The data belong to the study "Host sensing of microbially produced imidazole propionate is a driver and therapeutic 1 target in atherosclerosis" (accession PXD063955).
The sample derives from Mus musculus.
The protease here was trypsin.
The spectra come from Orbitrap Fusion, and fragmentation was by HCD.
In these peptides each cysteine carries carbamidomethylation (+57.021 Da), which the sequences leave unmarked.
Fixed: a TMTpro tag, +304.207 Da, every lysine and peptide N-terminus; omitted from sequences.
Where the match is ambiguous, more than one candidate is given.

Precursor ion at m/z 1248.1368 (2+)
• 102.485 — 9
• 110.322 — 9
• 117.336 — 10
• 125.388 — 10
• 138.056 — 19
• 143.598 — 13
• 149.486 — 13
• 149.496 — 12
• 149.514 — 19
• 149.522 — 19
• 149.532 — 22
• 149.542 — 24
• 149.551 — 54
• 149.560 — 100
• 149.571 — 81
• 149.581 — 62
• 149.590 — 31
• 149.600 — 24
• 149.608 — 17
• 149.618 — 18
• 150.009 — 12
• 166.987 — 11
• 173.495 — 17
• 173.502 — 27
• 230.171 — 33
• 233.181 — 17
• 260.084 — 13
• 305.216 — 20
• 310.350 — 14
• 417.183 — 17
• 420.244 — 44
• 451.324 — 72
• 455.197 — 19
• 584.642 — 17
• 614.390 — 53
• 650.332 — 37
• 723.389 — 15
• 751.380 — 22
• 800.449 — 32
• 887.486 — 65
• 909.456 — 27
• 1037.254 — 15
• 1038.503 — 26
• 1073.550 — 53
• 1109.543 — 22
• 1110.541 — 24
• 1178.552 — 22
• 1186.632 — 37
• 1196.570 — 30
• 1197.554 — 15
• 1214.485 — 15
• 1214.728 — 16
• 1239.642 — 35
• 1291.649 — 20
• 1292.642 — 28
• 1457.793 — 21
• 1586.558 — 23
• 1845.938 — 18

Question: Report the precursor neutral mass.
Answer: Neutral mass = 2 × (m/z − 1.00728) = 2494.259 Da.

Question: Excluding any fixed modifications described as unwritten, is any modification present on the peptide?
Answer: No modifications to list.

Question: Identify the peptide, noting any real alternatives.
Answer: DTETGTEASILGESGEYK (confidence 99%)

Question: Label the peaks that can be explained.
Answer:
cleaved tag 305.216
b1+ 420.244
y1+ 451.324
y2+ 614.390
b3+ 650.332
a4+ 723.389
b4+ 751.380
y4+ 800.449
y5+ 887.486
b6+ 909.456
b7+ 1038.503
y7+ 1073.550
b8+ 1109.543
b8+ 13C 1110.541
b9-H2O+ 1178.552
y8+ 1186.632
b9+ 1196.570
precursor-NH3++ 1239.642
b10-H2O+ 1291.649
b10-H2O+ 13C 1292.642
y11+ 1457.793
y15+ 1845.938